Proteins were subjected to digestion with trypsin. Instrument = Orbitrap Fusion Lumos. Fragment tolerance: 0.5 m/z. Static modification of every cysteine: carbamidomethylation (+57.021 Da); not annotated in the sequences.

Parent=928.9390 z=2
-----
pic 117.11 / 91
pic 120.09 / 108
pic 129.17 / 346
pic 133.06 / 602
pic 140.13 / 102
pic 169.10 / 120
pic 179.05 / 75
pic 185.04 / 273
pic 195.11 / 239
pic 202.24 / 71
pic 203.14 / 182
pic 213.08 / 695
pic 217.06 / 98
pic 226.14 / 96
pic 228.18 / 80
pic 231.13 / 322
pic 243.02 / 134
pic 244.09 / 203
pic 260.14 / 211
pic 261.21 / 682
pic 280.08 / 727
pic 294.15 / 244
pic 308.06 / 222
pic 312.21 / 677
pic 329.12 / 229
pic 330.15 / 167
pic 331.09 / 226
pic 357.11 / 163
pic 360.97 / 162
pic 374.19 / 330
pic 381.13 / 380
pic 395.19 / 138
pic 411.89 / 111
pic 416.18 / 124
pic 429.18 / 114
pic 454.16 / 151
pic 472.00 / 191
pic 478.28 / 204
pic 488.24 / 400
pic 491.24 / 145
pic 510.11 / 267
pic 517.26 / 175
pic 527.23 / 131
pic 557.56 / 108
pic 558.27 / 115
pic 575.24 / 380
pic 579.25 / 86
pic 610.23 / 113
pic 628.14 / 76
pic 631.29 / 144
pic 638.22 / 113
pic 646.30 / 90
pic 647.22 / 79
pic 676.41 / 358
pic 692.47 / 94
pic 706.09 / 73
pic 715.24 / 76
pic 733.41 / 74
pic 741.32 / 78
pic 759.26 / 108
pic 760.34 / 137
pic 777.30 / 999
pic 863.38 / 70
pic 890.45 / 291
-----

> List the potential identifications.
* ETVCFSDQITTSNLNK | near certain

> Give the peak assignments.
imm. F = 120.09; y1-H2O+ = 129.17; a2+ = 203.14; b2-H2O+ = 213.08; b2+ = 231.13; y2-H2O+ = 243.02; y2-NH3+ = 244.09; y2+ = 261.21; b3-H2O+ = 312.21; y3-NH3+ = 357.11; y3+ = 374.19; y4+ = 488.24; y5-NH3+ or y10-H2O++ = 558.27; y5+ = 575.24; y6+ = 676.41; b6-H2O+ = 706.09; y7-NH3+ = 760.34; y7+ = 777.30; y8+ = 890.45

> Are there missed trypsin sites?
It has none.

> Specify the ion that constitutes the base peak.
At m/z 777.30 the ion is y7+, which denotes the last 7 residues (TTSNLNK), charge 1+.

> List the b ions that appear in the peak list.
b2.

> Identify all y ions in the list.
y2, y3, y4, y5, y6, y7 and y8.